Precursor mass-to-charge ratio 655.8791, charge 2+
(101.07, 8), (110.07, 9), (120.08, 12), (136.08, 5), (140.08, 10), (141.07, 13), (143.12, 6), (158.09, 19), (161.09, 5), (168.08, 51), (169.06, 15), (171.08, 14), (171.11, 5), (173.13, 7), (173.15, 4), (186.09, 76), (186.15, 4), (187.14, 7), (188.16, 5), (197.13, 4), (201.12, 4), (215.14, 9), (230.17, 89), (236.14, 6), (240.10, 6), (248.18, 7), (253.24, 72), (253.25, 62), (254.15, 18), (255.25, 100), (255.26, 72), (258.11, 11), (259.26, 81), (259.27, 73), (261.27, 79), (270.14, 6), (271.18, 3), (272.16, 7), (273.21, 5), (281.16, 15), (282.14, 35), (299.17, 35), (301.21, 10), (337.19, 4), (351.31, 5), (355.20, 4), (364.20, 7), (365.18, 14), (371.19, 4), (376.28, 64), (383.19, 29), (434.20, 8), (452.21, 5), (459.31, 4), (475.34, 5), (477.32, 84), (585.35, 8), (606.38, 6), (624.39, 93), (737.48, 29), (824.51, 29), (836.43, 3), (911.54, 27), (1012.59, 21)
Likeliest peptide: QGLTSSLFTK(tmt)
Estimated probability: 99%
Modified residues: a TMT 6/10/11-plex tag on K10
Calculated monoisotopic mass: 1309.7445 Da
Precursor error: -0.6 ppm
Share of listed intensity explained: 53%
Backbone bonds with an ion: 8 of 9
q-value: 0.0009
Measured neutral mass: 1309.744 Da
Stretches of unproven order: Q1-G2
Fragment annotation: a1 = 101.07, imm(F) = 120.08, int(GL-CO) = 143.12, a2 = 158.09, b2-H2O = 168.08, b2-NH3 = 169.06, int(GL) = 171.11, int(SL-CO) = 173.13, b2 = 186.09, int(LT-CO) = 187.14, int(LT-H2O) = 197.13, int(SL) = 201.12, int(LT) = 215.14, intact tag = 230.17, int(GLT-H2O) = 254.15, a3 = 271.18, int(GLT) = 272.16, b3-H2O = 281.16, b3-NH3 = 282.14, b3 = 299.17, y1 = 376.28, b4-NH3 = 383.19, y2-H2O = 459.31, y2 = 477.32, y3-H2O = 606.38, y3 = 624.39, y4 = 737.48, y5 = 824.51, y6 = 911.54, y7 = 1012.59

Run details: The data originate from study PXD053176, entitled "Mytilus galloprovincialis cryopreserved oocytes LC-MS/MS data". Taxonomy: Mytilus galloprovincialis. The sample: material: oocytes; multiplexed conditions: seawater control, DMSO 1.5 M, ethylene glycol 1.5 M, each cryoprotectant with flash freezing or monitored slow freezing; fraction: 5. Enzymatic digestion was performed using trypsin. The measurements were made on LTQ Orbitrap Elite.